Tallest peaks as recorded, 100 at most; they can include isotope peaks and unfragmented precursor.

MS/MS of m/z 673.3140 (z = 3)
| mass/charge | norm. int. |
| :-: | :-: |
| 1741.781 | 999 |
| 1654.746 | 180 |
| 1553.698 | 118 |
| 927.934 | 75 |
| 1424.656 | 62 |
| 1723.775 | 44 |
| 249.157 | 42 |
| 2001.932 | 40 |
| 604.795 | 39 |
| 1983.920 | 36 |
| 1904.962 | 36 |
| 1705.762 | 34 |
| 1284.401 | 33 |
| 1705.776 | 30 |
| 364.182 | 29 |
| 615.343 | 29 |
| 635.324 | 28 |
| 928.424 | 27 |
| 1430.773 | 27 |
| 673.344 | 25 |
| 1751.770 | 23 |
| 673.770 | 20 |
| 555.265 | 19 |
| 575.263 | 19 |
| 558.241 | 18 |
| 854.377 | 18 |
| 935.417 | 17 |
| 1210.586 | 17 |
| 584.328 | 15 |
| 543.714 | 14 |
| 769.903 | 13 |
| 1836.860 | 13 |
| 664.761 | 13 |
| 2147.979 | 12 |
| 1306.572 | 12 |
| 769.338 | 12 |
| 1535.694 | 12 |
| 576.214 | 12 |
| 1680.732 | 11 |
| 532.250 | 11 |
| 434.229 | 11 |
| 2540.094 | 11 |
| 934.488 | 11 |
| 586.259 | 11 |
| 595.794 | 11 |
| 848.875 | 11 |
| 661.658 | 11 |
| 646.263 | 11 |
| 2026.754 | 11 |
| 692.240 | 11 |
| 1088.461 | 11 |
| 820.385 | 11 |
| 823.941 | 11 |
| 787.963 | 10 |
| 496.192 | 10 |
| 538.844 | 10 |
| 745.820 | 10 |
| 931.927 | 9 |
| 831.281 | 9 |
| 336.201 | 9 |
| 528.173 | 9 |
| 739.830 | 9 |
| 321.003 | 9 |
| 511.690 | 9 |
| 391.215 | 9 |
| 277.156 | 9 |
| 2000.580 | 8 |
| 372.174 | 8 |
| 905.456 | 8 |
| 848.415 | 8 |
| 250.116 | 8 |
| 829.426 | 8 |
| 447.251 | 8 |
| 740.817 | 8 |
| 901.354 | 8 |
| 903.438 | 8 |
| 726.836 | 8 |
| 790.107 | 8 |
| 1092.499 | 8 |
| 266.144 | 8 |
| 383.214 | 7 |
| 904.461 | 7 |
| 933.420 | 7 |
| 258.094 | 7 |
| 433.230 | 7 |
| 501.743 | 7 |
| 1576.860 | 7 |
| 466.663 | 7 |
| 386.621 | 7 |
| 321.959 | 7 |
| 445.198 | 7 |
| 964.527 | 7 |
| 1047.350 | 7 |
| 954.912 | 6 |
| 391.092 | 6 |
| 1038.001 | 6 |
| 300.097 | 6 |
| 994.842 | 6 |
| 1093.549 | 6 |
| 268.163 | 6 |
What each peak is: 433.230: y6++, 555.265: y8++ +ED, 604.795: y9++ +V, 1424.656: y11+ +TD, 1553.698: y12+ +E, 1654.746: y13+ +T, 1741.781: y14+ +S, 927.934: y15++ +L, 277.156: b2+ +YL, 364.182: b3+ +S, 848.415: y6-NH3+, 595.794: y9-H2O++, 1306.572: y10-NH3+, 1535.694: y12-H2O+, 1723.775: y14-H2O+, 1836.860: y15-H2O+, 249.157: a2+, 445.198: internal RQC[Carbamidomethyl]
Candidate peptides:
1) YLSTETDVEDFRQC[Carbamidomethyl]VR - 90%
Elemental formula: C85H132N24O31S; Calculated mass: 2016.9211 Da; Intensity explained: 62%; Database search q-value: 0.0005; Protein match: Choline dehydrogenase, mitochondrial (Chdh, Q8BJ64); Residues: 454-469; Protein's organism: Mus musculus; Observed mass: 2016.920 Da; Cleavage: one end was not made by the enzyme

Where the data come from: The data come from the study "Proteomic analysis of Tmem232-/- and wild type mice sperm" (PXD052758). The sample was prepared from Mus musculus. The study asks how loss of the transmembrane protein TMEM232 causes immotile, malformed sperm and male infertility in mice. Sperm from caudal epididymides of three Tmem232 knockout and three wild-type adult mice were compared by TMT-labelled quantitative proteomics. Experimental condition: material: sperm from caudal epididymis; time: 8 weeks old; multiplexed genotypes: Tmem232 knockout and wild type. Digestion enzyme: trypsin. Instrument for these spectra: timsTOF Pro. Charge deconvolution was applied to those fragments whose charge was readable.